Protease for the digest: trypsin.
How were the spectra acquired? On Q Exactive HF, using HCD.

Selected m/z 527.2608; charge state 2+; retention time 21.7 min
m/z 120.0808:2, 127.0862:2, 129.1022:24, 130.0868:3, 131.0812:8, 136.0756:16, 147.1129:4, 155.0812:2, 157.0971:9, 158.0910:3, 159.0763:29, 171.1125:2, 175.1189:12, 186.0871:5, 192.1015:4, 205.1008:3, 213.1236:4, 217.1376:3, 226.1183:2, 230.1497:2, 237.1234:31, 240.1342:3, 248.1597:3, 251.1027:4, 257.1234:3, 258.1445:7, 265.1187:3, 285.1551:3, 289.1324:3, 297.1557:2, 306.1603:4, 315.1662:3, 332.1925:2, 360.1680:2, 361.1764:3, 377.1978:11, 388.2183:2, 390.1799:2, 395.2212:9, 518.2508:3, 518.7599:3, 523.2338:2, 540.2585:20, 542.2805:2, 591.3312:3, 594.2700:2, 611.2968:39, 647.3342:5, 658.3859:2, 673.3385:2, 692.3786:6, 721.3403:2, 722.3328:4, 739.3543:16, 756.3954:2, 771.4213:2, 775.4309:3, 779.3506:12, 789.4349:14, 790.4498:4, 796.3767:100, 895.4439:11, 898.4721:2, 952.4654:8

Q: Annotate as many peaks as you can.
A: 175.1189 [y1]; 306.1603 [y2]; 377.1978 [y3]; 540.2585 [y4]; 611.2968 [y5]; 739.3543 [y6]; 796.3767 [y7]; 895.4439 [y8]; 952.4654 [y9]; 159.0763 [b2]; 258.1445 [b3]; 315.1662 [b4]; 158.0910 [y1-17]; 289.1324 [y2-17]; 360.1680 [y3-17]; 523.2338 [y4-17]; 594.2700 [y5-17]; 722.3328 [y6-17]; 779.3506 [y7-17]; 390.1799 [y7-17(2+)]; 240.1342 [b3-18]; 297.1557 [b4-18]; 131.0812 [a2]; 230.1497 [a3]; 518.2508 [prec-18(2+)]; 129.1022 [internal GV-28]; 157.0971 [internal GV]; 186.0871 [internal GQ]; 257.1234 [internal GQA]; 285.1551 [internal VGQ]; 136.0756 [imm. Y]

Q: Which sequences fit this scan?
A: TGVGQAYAMR (almost certain, 99%)

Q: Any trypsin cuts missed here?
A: Missed sites: 0.

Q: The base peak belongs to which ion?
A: The ion observed at m/z 796.3767 is y7. It represents the last 7 residues (GQAYAMR), charge 1+.

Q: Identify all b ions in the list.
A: b2, b3 and b4.

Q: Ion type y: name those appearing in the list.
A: y1, y2, y3, y4, y5, y6, y7, y8 and y9.